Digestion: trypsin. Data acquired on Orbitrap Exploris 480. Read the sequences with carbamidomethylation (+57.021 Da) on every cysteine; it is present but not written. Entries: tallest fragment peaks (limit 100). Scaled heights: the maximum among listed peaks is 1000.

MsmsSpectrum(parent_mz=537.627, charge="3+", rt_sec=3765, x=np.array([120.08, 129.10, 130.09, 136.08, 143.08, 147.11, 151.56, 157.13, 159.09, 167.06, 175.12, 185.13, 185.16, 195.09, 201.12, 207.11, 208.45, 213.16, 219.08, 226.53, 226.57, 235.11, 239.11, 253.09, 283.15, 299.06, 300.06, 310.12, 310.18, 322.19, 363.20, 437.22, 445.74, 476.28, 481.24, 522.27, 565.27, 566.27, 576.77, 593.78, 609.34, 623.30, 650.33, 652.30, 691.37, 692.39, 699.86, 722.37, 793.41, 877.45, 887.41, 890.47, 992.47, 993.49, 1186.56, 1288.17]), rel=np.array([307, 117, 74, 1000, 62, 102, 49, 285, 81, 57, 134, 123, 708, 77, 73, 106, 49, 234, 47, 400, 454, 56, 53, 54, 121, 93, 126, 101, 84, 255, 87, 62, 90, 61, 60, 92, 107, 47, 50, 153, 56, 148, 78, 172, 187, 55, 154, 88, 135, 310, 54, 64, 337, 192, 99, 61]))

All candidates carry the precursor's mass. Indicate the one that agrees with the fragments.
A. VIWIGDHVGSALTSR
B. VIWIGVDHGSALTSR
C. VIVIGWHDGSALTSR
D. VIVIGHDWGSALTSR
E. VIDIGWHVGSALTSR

D fits best. Series b and y, matched ions: 6 for A, 6 for B, 10 for C, 12 for D and 6 for E.

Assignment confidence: 0.99
Fragment annotation: 175.12 [y1]; 363.20 [y3]; 476.28 [y4]; 691.37 [y7]; 877.45 [y8]; 992.47 [y9]; 565.27 [y10++]; 1186.56 [y11]; 593.78 [y11++]; 650.33 [y12++]; 699.86 [y13++]; 213.16 [b2]; 185.16 [a2]; 310.12 [int. GHD]; 159.09 [imm. W]
Further peaks fit a co-eluting peptide: HTLENGYAVWDFR [z=3] - 239.11 [b2]; 322.19 [y2]; 437.22 [y3]; 481.24 [b4]; 623.30 [y4]; 652.30 [b6]; 722.37 [y5]